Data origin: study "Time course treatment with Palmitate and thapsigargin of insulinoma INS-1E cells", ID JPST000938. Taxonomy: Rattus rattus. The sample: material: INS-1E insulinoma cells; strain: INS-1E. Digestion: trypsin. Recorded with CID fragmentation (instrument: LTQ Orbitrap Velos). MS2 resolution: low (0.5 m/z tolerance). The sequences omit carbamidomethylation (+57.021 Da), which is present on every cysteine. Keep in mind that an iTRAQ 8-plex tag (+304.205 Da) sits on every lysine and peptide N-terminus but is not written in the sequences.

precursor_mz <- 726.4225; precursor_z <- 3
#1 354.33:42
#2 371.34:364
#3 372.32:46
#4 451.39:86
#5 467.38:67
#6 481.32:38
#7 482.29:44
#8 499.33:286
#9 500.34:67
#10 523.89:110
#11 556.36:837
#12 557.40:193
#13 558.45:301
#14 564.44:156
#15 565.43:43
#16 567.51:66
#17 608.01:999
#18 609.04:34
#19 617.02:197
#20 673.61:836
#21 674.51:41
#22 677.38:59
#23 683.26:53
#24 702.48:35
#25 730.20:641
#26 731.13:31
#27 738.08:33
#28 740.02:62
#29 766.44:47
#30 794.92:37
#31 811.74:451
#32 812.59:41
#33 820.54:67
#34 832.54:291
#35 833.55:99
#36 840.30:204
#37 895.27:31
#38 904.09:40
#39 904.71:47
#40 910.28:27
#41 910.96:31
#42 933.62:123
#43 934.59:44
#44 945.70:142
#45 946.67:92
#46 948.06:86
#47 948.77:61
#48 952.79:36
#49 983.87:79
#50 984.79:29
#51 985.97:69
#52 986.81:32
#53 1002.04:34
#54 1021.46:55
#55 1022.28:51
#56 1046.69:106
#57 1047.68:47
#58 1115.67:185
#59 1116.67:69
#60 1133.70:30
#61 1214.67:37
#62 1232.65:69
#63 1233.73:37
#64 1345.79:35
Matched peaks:
371.34 y3
372.32 y3+i
481.32 y4-H2O
499.33 y4
500.34 y4+i
523.89 b7(2+)
556.36 y5
557.40 y5+i
558.45 b8-H2O(2+)
564.44 a3
567.51 b8(2+)
608.01 b9-H2O(2+)
617.02 b9(2+)
673.61 b10(2+)
702.48 y6-NH3
730.20 b11(2+)
811.74 b12(2+)
820.54 b5
832.54 y7
833.55 y7+i
840.30 b13(2+)
904.09 b14(2+)
933.62 b6
934.59 b6+i
945.70 y8
946.67 y8+i
952.79 b15(2+)
1046.69 b7
1047.68 b7+i
1115.67 b8-H2O
1116.67 b8-H2O+i
1133.70 b8
1232.65 b9
1233.73 b9+i
1345.79 b10
Rank 1: TEGDLLLSVLLYGQPVR
Confidence: 99%
PTMs: only the fixed ones
Elemental formula: C92[13C]7H165N24[15N]O29
Calculated monoisotopic mass: 2176.2410 Da
Precursor error: +2.1 ppm
Bonds covered: 11 of 16
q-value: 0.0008
Protein: Tripartite motif-containing protein 3 (Trim3, O70277)
Residues: 394-410